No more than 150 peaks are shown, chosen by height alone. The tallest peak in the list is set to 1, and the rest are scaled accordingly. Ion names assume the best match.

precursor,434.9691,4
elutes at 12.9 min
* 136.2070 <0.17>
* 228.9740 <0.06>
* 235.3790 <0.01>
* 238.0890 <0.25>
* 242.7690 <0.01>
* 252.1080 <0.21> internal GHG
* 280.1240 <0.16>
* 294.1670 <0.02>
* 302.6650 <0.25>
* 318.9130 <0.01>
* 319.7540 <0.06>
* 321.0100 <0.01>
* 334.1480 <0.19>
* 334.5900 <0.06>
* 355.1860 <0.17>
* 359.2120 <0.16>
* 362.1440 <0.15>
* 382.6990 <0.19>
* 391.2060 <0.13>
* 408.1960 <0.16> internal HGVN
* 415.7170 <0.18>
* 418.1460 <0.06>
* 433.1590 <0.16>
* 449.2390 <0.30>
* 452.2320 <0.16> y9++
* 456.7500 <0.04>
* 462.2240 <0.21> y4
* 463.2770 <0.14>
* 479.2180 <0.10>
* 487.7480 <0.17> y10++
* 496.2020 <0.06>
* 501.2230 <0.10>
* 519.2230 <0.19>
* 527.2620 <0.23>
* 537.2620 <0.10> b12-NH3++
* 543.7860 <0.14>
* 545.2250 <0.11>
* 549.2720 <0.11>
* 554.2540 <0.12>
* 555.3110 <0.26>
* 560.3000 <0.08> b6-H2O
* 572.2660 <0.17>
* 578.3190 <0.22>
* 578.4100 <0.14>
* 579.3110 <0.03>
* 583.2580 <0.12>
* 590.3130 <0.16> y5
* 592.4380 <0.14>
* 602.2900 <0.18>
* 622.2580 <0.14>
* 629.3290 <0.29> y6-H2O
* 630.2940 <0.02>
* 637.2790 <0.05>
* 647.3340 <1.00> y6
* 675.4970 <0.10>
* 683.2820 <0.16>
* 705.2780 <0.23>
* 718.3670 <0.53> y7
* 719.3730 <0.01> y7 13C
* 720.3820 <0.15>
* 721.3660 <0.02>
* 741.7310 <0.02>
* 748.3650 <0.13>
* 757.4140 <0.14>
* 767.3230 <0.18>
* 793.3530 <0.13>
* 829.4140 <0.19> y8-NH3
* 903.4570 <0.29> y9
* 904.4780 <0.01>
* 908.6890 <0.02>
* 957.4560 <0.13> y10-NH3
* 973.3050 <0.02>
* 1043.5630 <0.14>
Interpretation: LGHGVNNAAGQAGKEADK, 90%
Mods: none | Chemical formula: C71H117N25O26 | Matched intensity: 35% | Protein match: Isoform 2 of Suprabasin (SBSN, Q6UWP8-2) | Residues the ladder does not order: L1-A8, G10-Q11, E15-K18

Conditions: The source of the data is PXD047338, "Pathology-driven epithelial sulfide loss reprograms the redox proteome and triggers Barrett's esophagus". Material from Homo sapiens was analysed. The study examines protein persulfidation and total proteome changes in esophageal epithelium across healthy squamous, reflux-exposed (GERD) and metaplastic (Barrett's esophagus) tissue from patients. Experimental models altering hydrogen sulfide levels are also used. Sample details: material: esophageal biopsy. The digestion used trypsin. For these measurements the instrument was timsTOF Pro 2.